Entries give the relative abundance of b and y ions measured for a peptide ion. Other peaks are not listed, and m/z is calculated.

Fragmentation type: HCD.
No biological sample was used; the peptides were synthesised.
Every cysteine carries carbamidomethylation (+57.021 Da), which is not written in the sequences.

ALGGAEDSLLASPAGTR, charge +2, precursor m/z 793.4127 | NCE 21
* 175.119/136 y1
* 185.128/166 b2
* 370.208/159 b5
* 499.251/183 b6
* 501.278/683 y5
* 588.310/999 y6
* 614.278/203 b7
* 659.347/811 y7
* 701.352/428 y15++
* 772.431/625 y8
* 814.394/438 b9
* 885.515/138 y9
* 927.478/297 b10
* 972.547/134 y10
* 998.515/456 b11
* 1085.547/262 b12
* 1087.574/357 y11
* 1216.617/337 y12

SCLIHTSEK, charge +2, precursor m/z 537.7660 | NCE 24
* 147.113/202 y1
* 248.070/827 b2
* 276.155/25 y2
* 357.693/17 y6++
* 361.154/562 b3
* 363.187/108 y3
* 414.235/148 y7++
* 464.235/346 y4
* 464.713/21 b8++
* 474.238/155 b4
* 494.250/260 y8++
* 601.294/872 y5
* 611.297/191 b5
* 712.345/92 b6
* 714.378/753 y6
* 799.377/43 b7
* 827.462/999 y7
* 928.419/266 b8

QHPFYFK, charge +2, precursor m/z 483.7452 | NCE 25
* 147.113/88 y1
* 266.125/87 b2
* 294.181/78 y2
* 351.186/28 y5++
* 363.178/3 b3
* 419.716/55 y6++
* 457.245/92 y3
* 510.246/3 b4
* 604.313/47 y4
* 673.309/21 b5
* 701.366/999 y5
* 820.378/28 b6
* 838.425/11 y6

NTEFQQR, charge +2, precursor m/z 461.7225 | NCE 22
* 175.119/127 y1
* 216.098/516 b2
* 303.178/65 y2
* 404.701/238 y6++
* 431.236/85 y3
* 578.305/738 y4
* 707.347/999 y5

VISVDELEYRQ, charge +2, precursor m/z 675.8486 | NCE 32
* 147.076/30 y1
* 213.160/375 b2
* 300.192/175 b3
* 303.178/40 y2
* 466.241/191 y3
* 476.722/11 y7++
* 526.256/72 y8++
* 595.283/87 y4
* 626.314/10 y10++
* 708.367/232 y5
* 837.410/314 y6
* 952.437/999 y7
* 1051.505/196 y8
* 1138.537/913 y9
* 1251.622/24 y10

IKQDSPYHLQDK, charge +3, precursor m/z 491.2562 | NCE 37
* 147.113/596 y1
* 242.186/178 b2
* 262.140/800 y2
* 320.674/297 y5++
* 370.245/119 b3
* 390.198/511 y3
* 402.206/64 y6++
* 450.732/635 y7++
* 494.248/595 y8++
* 503.282/976 y4
* 551.762/122 y9++
* 615.791/81 y10++
* 640.341/999 y5
* 663.328/65 b11++
* 679.839/140 y11++
* 803.405/354 y6
* 832.420/70 b7
* 900.457/510 y7
* 969.479/128 b8
* 987.489/324 y8
* 1102.516/239 y9
* 1230.575/52 y10

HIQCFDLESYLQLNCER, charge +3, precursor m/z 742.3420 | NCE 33
* 175.119/215 y1
* 251.150/104 b2
* 270.123/20 b4++
* 289.621/12 y4++
* 304.162/90 y2
* 343.658/29 b5++
* 379.209/118 b3
* 410.193/25 y6++
* 457.713/98 b7++
* 464.192/199 y3
* 466.735/31 y7++
* 522.234/83 b8++
* 539.240/178 b4
* 565.750/59 b9++
* 578.235/755 y4
* 686.308/136 b5
* 691.319/882 y5
* 801.335/743 b6
* 819.378/999 y6
* 824.395/15 b13++
* 914.419/347 b7
* 932.462/524 y7
* 1043.462/203 b8
* 1044.480/102 y16++
* 1095.525/123 y8
* 1130.494/217 b9
* 1182.557/183 y9
* 1293.557/126 b10
* 1311.600/41 y10
* 1406.641/38 b11
* 1424.684/7 y11
* 1534.699/10 b12

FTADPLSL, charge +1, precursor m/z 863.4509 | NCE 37
* 132.102/84 y1
* 219.134/728 y2
* 249.123/999 b2
* 320.160/87 b3
* 332.218/228 y3
* 429.271/737 y4
* 435.187/682 b4
* 532.240/214 b5
* 544.298/32 y5
* 645.324/54 b6
* 732.356/16 b7

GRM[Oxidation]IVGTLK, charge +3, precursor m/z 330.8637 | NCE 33
* 147.113/739 y1
* 181.086/310 b3++
* 214.130/577 b2
* 260.197/321 y2
* 361.165/999 b3
* 361.245/86 y3
* 418.266/514 y4
* 474.249/507 b4
* 517.334/101 y5
* 630.339/100 b6

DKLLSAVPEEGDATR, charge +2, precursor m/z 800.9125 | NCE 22
* 175.119/22 y1
* 244.129/88 b2
* 347.204/58 y3
* 357.213/149 b3
* 470.297/213 b4
* 519.252/27 y5
* 557.329/85 b5
* 628.366/135 b6
* 648.295/26 y6
* 679.352/18 y13++
* 727.435/624 b7
* 743.399/109 y14++
* 777.337/14 y7
* 824.488/12 b8
* 874.390/999 y8
* 953.530/13 b9
* 973.458/203 y9
* 1044.496/132 y10
* 1082.573/12 b10
* 1131.528/263 y11
* 1244.612/104 y12
* 1357.696/26 y13

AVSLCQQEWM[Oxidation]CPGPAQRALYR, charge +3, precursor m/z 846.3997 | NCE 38
* 171.113/999 b2
* 175.119/874 y1
* 258.145/660 b3
* 338.182/211 y2
* 451.266/130 y3
* 487.780/63 y8++
* 516.291/63 y9++
* 522.303/237 y4
* 564.817/769 y10++
* 644.833/396 y11++
* 718.350/96 y12++
* 811.390/184 y13++
* 875.911/76 y14++
* 939.941/78 y15++
* 1043.966/218 b18++
* 1128.627/181 y10

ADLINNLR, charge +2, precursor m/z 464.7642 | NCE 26
* 175.119/53 y1
* 187.071/134 b2
* 288.203/38 y2
* 300.155/289 b3
* 315.190/24 y5++
* 371.732/88 y6++
* 402.246/74 y3
* 413.239/19 b4
* 429.246/6 y7++
* 516.289/999 y4
* 629.373/642 y5
* 641.325/6 b6
* 742.457/246 y6
* 754.409/4 b7
* 857.484/59 y7

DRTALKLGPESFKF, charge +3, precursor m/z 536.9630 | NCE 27
* 166.086/770 y1
* 272.135/39 b2
* 294.181/150 y2
* 343.203/42 b6++
* 373.183/23 b3
* 377.692/254 y6++
* 399.745/357 b7++
* 406.203/119 y7++
* 428.256/220 b8++
* 441.250/35 y3
* 444.220/74 b4
* 462.745/129 y8++
* 476.782/10 b9++
* 526.792/41 y9++
* 528.282/95 y4
* 541.304/149 b10++
* 557.304/544 b5
* 583.334/26 y10++
* 584.820/155 b11++
* 618.853/12 y11++
* 657.324/37 y5
* 658.354/601 b12++
* 669.377/43 y12++
* 685.399/323 b6
* 722.401/999 b13++
* 754.377/164 y6
* 798.483/92 b7
* 811.398/311 y7
* 855.505/70 b8
* 924.483/94 y8
* 1081.600/11 b10

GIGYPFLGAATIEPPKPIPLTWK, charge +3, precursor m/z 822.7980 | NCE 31
* 147.113/124 y1
* 171.113/422 b2
* 228.134/877 b3
* 333.192/186 y2
* 391.198/152 b4
* 434.240/148 y3
* 488.250/42 b5
* 588.861/400 y10++
* 635.319/54 b6
* 644.377/472 y5
* 653.382/48 y11++
* 748.403/54 b7
* 760.448/80 y13++
* 795.966/112 y14++
* 831.485/88 y15++
* 854.513/191 y7
* 859.996/462 y16++
* 916.538/424 y17++
* 947.499/96 b10
* 990.072/145 y18++
* 1038.598/999 y19++
* 1079.661/87 y9
* 1148.641/62 y21++
* 1176.714/937 y10
* 1305.757/259 y11
* 1418.841/109 y12
* 1519.888/117 y13
* 1590.925/56 y14
* 1718.984/49 y16